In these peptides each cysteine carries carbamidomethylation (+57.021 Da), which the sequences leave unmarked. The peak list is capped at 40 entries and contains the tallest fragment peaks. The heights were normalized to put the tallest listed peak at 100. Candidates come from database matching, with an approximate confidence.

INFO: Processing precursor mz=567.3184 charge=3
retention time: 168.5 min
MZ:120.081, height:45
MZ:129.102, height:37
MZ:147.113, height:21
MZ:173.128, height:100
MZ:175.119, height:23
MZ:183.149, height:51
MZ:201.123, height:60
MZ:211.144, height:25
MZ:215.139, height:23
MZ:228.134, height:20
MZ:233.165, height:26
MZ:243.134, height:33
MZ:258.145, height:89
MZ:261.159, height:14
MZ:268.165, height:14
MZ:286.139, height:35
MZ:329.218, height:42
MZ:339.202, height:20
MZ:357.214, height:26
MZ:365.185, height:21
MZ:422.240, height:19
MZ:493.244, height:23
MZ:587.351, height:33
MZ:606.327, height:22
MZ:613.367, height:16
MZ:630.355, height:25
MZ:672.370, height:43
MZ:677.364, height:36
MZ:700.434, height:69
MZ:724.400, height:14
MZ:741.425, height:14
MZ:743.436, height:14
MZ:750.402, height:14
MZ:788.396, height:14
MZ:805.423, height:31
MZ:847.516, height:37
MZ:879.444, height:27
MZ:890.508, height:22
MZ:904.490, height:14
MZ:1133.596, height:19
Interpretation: SLGVPIGATVQAIQAM(ox)K 99%
Modifications: oxidation on M16
Formula: C74H130N20O23S
Precursor error: -0.3 ppm
Matched intensity: 62%
Cleavages seen: 11 of 16
Explained peaks:
y1-H2O 129.102
y1 147.113
a2 173.128
internal PI-CO 183.149
b2 201.123
internal PI 211.144
internal VQ 228.134
b3 258.145
internal PIG 268.165
a4 329.218
b4-H2O 339.202
b4 357.214
y3 365.185
y4 493.244
y5 606.327
y6-CH4SO 613.367
y13++ 672.370
y6 677.364
y7-CH4SO 741.425
y7-NH3 788.396
y7 805.423
y8 904.490
y11 1133.596

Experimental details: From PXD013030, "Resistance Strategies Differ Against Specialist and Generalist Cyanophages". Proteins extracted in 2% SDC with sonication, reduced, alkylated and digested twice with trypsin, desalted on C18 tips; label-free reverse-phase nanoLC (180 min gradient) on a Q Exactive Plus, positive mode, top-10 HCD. Sample details: organism: Synechococcus; treatment: cyanophage infection. The digest was prepared with trypsin. Fragmentation was done with HCD.